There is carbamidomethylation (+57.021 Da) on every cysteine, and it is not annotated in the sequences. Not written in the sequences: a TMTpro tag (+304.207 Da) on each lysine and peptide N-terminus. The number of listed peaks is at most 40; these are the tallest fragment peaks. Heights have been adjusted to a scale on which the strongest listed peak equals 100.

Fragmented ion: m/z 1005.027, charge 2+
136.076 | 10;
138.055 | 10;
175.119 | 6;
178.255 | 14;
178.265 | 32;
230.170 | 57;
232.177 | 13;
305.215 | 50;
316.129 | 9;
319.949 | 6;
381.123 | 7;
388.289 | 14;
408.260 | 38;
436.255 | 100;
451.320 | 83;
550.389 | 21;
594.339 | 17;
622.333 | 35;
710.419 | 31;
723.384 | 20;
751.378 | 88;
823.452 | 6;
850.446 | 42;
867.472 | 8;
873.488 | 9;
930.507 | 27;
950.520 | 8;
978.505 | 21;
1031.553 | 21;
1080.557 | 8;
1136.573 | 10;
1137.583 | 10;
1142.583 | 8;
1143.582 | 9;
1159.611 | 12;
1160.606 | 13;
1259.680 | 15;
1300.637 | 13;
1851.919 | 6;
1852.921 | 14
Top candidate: MWEVQTGYCVK
Estimated probability: 99%
Formula: C78[13C]14H143N17[15N]4O24S2
Monoisotopic mass: 2008.0407 Da
Matched intensity: 75%
Bonds covered: 10 of 10
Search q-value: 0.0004
Precursor neutral mass: 2008.039 Da
Residues the ladder does not order: none
Ions assigned: 451.320 (y1) | 550.389 (y2) | 710.419 (y3) | 873.488 (y4) | 930.507 (y5) | 1031.553 (y6) | 1159.611 (y7) | 436.255 (b1) | 622.333 (b2) | 751.378 (b3) | 850.446 (b4) | 978.505 (b5) | 1136.573 (b7) | 1142.583 (y7-NH3) | 408.260 (a1) | 594.339 (a2) | 723.384 (a3) | 316.129 (int(WE)) | 381.123 (int(GYC)) | 136.076 (imm. Y) | 305.215 (intact tag) | 1137.583 (b7 iso1) | 1143.582 (y7-NH3 iso1) | 1160.606 (y7 iso1)

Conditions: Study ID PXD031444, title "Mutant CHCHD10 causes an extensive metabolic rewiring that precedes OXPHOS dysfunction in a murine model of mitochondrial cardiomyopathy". This sample is of Mus musculus origin. Experimental condition: material: heart. Digestion protease: trypsin. The peptide ions were fragmented by HCD; the mass spectrometer was Orbitrap Fusion Lumos.